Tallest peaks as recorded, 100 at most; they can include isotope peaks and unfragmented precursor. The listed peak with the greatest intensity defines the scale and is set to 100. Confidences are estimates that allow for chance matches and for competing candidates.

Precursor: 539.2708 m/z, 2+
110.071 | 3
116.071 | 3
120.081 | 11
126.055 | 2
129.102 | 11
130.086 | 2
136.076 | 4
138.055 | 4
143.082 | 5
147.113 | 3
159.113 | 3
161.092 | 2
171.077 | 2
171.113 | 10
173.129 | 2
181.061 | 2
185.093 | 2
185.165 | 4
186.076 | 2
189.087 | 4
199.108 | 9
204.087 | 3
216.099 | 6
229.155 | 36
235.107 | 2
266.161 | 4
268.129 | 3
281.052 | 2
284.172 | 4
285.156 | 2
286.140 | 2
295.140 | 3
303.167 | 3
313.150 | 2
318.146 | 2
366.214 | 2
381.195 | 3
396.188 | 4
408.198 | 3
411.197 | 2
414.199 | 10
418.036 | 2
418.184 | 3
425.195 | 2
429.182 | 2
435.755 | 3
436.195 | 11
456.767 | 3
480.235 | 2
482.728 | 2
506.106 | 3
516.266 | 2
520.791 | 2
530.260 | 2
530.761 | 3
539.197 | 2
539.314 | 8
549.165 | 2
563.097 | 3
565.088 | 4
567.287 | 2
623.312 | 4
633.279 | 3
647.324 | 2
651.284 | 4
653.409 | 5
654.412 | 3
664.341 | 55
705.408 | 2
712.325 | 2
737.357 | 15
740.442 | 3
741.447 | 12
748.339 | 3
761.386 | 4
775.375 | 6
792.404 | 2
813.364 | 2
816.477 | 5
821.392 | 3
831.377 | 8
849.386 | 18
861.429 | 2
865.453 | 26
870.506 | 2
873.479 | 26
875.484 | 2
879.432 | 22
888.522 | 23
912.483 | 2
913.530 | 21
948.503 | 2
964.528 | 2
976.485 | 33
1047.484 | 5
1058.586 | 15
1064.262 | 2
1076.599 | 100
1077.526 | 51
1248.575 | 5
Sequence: TPSQPNSHPI
Confidence: 0.99
Formula: C46H72N14O16; Share of listed intensity explained: 41%; Cleavages seen: 7 of 9; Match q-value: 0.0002; Protein: Fibronectin (FN1, P02751); Location: 619-628; Organism: Homo sapiens; Precursor neutral mass: 1076.527 Da; Residues whose order the peaks leave open: N6-S7, P9-I10
Marked peaks: 664.341 y6, 1077.526 p, 229.155 y2, 976.485 y9, 879.432 y8, 849.386 b8, 436.195 internal-PNSH, 414.199 b4, 171.113 a2, 199.108 b2, 831.377 b8-H2O, 775.375 y7-NH3, 396.188 b4-H2O, 530.761 p-NH3²⁺, 295.140 internal-PSQ-H2O, 110.071 immonium H, 268.129 b3-H2O, 821.392 a8, 530.260 p-H2O²⁺, 480.235 y9-NH3²⁺, 861.429 y8-H2O, 792.404 y7, 286.140 b3, 366.214 y3, 313.150 internal-PSQ, 567.287 y5, 425.195 b8²⁺, 712.325 b7

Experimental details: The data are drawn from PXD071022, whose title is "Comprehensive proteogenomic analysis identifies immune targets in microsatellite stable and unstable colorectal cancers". The biological material was derived from Homo sapiens. Conditions of this sample: material: primary tumor tissue (colon); clinical group: colorectal adenocarcinoma; extract: HLA class I peptides (W6/32 immunoprecipitation). Note that the peptides were measured with no protease digestion. The peptides were measured on Orbitrap Ascend.